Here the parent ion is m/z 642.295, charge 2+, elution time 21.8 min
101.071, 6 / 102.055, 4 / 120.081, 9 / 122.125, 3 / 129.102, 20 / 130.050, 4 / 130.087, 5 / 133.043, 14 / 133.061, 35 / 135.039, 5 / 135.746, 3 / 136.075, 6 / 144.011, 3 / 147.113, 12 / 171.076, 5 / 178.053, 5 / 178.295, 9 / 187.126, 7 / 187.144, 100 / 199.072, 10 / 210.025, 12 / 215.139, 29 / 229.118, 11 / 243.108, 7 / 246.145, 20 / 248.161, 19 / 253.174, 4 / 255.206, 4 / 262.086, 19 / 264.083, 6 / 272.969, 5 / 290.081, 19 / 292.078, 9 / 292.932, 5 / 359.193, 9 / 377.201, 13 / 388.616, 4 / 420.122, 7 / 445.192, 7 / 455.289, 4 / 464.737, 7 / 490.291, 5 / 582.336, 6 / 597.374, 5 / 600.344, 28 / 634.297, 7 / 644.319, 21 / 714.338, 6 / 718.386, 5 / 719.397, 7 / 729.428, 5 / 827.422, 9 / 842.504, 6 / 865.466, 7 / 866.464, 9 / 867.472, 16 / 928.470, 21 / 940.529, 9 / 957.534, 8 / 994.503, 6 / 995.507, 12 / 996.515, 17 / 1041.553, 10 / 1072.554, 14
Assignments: 147.11 (y1 +K), 248.16 (y2 +T), 377.20 (y3 +E), 490.29 (y4 +I), 718.39 (y6 +DL), 865.47 (y7 +F), 994.50 (y8 +E), 290.08 (b2 +C[Carbamidomethyl]E), 129.10 (y1-H2O), 130.09 (y1-NH3), 359.19 (y3-H2O), 133.04 (a1), 262.09 (a2), 102.06 (Imm-E), 120.08 (Imm-F)
Shortlist:
1. C[Carbamidomethyl]EEFDLIETK [very strong, 99%]
Mods: carbamidomethylation on C1; Measured neutral mass: 1282.575 Da

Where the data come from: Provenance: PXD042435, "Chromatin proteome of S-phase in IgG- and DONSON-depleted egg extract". The sample is from Xenopus laevis. Proteins were cut into peptides with trypsin. Spectra from Orbitrap Fusion Lumos.